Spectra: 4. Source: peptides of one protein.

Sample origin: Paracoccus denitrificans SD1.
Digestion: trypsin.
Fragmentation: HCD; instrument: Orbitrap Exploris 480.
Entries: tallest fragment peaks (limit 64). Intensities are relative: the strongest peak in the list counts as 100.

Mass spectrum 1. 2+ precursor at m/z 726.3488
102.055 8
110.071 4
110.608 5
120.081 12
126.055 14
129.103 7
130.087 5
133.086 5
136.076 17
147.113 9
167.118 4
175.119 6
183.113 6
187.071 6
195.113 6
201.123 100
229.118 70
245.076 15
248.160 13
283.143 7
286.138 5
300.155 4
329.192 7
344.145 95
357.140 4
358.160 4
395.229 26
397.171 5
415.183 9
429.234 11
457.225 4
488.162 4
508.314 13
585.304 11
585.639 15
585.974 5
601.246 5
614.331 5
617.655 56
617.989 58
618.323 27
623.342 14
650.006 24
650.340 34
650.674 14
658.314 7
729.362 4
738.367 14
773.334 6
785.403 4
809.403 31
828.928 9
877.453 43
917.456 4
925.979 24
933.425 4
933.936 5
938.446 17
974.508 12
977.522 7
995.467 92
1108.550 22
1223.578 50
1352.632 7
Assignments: immonium E at 102.055 | immonium F at 120.081 | y1-H2O at 129.103 | y1-NH3 at 130.087 | y1 at 147.113 | int(GE) at 187.071 | a2 at 201.123 | b2 at 229.118 | int(ED) at 245.076 | y2 at 248.160 | int(DLG) at 286.138 | int(LGE) at 300.155 | b3 at 344.145 | int(EDL) at 358.160 | y3 at 395.229 | int(EDLG) at 415.183 | a4 at 429.234 | b4 at 457.225 | y4 at 508.314 | y5 at 623.342 | y6 at 738.367 | y7 at 809.403 | y8 at 938.446 | y9 at 995.467 | y10 at 1108.550 | y11 at 1223.578 | y12 at 1352.632
What it could be:
- VEDLGEADDIFTK (very strong, 99%)

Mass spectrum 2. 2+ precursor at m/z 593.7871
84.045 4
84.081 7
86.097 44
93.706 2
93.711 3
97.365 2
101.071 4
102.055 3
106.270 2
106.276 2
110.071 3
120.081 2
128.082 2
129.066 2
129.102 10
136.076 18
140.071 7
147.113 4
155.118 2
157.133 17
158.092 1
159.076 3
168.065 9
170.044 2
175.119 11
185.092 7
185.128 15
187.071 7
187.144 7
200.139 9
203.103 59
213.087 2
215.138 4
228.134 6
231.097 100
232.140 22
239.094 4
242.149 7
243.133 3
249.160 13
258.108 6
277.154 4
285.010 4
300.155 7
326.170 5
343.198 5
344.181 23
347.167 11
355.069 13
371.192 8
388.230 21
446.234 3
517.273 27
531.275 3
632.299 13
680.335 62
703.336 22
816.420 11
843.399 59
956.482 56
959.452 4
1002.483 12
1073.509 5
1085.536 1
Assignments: immonium E-H2O at 84.045 | immonium L/I at 86.097 | immonium E at 102.055 | immonium Y at 136.076 | y1-NH3 at 158.092 | int(EG-CO) at 159.076 | y1 at 175.119 | int(EG) at 187.071 | a2 at 203.103 | b2-H2O at 213.087 | int(EL-CO) at 215.138 | b2 at 231.097 | int(EL) at 243.133 | int(LY-CO) at 249.160 | int(LY) at 277.154 | b3-H2O at 326.170 | b3 at 344.181 | y4 at 388.230 | y5 at 517.273 | y6 at 680.335 | y7 at 843.399 | y8 at 956.482
What it could be:
- TELYYEGGVR (strong, 90%)

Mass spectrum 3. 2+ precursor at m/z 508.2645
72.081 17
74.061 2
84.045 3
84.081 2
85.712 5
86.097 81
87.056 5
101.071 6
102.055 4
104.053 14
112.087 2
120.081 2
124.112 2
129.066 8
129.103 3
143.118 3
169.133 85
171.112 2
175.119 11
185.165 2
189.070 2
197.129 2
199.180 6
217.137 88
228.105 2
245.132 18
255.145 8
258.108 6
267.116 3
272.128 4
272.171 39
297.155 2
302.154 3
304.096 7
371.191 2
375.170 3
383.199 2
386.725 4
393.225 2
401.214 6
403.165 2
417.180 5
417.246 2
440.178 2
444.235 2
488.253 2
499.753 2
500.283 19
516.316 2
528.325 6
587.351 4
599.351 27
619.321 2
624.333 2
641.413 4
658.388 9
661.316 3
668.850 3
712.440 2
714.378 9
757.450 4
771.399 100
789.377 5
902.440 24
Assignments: immonium V at 72.081 | immonium E-H2O at 84.045 | immonium L/I at 86.097 | immonium E at 102.055 | immonium M at 104.053 | immonium R-NH3 at 112.087 | y1 at 175.119 | int(MG) at 189.070 | a2 at 217.137 | b2 at 245.132 | y2-NH3 at 255.145 | y2 at 272.171 | b3 at 302.154 | int(MGD) at 304.096 | int(GDVV) at 371.191 | y3 at 401.214 | int(MGDV) at 403.165 | b4 at 417.180 | prec-NH3^2+ at 499.753 | y4 at 500.283 | y5 at 599.351 | y6 at 714.378 | y7 at 771.399 | y8 at 902.440
What it could be:
- LMGDVVEPR (very strong, 99%)

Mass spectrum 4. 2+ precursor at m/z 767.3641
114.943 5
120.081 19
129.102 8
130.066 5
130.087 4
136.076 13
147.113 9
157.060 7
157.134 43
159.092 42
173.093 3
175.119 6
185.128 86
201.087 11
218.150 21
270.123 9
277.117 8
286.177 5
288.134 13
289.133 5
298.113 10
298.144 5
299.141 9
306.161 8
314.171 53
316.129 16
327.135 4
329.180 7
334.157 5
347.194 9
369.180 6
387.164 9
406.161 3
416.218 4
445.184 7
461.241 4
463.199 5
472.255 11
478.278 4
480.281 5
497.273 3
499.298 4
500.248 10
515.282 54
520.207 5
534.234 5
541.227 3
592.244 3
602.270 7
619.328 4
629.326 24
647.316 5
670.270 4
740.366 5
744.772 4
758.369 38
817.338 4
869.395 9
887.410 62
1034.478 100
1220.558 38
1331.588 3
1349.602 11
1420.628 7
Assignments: immonium F at 120.081 | y1-H2O at 129.102 | y1-NH3 at 130.087 | y1 at 147.113 | a2 at 157.134 | immonium W at 159.092 | int(AE-CO) at 173.093 | b2 at 185.128 | int(AE) at 201.087 | y2 at 218.150 | int(FE) at 277.117 | a3 at 286.177 | int(EW-CO) at 288.134 | y6-H2O^2+ at 306.161 | b3 at 314.171 | int(EW) at 316.129 | y3-H2O at 329.180 | int(WF) at 334.157 | y3 at 347.194 | int(AEW) at 387.164 | int(FEE) at 406.161 | int(EWF-H2O) at 445.184 | int(EWF) at 463.199 | a4 at 472.255 | y5-H2O at 497.273 | b4 at 500.248 | y5 at 515.282 | int(FEEN) at 520.207 | int(AEWF) at 534.234 | int(EWFE) at 592.244 | y10-NH3^2+ at 602.270 | a5 at 619.328 | y6 at 629.326 | b5 at 647.316 | y7 at 758.369 | y8-H2O at 869.395 | y8 at 887.410 | y9 at 1034.478 | y10 at 1220.558 | y11-H2O at 1331.588 | y11 at 1349.602 | y12 at 1420.628
What it could be:
- LAEWFEENPAEAK (very strong, 99%)

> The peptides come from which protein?
DNA gyrase subunit B (gyrB, A1AZ36).

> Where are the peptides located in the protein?
TELYYEGGVR (229-238), LAEWFEENPAEAK (372-384), VEDLGEADDIFTK (775-787), LMGDVVEPR (788-796).

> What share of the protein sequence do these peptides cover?
Together they cover 45 out of 812 residues (6%).